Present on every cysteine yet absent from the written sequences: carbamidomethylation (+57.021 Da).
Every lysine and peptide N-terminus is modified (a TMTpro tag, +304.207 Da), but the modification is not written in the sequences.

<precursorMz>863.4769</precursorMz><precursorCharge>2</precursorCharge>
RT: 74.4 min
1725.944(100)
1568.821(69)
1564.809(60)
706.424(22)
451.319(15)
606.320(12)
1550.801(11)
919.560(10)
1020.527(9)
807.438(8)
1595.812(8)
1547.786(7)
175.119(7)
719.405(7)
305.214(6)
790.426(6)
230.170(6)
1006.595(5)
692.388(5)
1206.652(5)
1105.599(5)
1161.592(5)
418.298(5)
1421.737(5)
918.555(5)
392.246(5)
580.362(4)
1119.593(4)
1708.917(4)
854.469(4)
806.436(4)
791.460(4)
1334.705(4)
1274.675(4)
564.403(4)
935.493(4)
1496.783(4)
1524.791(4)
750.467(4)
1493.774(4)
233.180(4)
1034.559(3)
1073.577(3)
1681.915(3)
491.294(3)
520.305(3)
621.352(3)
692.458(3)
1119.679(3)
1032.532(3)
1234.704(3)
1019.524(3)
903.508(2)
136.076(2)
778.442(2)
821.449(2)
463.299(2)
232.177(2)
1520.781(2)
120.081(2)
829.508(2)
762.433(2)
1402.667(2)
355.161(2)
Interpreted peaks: y1 175.119, y6 706.424, y7 821.449, y8 935.493, y9 1034.559, y10 1105.599, y11 1206.652, y12 1334.705, b1 392.246, b2 520.305, b3 621.352, b4 692.388, b5 791.460, b7 1020.527, b8 1119.593, parent-H2O^2 854.469, parent 1725.944, Imm-F 120.081, intact tag 305.214
Top hit: SQTAVNDVFTALR (confidence 99%)
Modified residues: only the fixed ones | Precursor mass error: +0.6 ppm | Matched intensity: 38% | Backbone bonds with an ion: 9 of 12 | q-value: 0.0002 | Protein match: Sec1 family domain containing 2 (Scfd2, Q5U2R9) | Position in protein: 533-545 | Protein's organism: Rattus norvegicus | Stretches of unproven order: F9-L12

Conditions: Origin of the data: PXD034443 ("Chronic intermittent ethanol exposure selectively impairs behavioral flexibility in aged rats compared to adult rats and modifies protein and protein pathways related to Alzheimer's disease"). The sample was taken from Rattus norvegicus. The sample: material: hippocampus; time: aged (70 weeks old at start); tmt mix: ethanol gavage and water gavage rats; fraction: 17. The digesting enzyme was trypsin. The measurements were made on Q Exactive HF.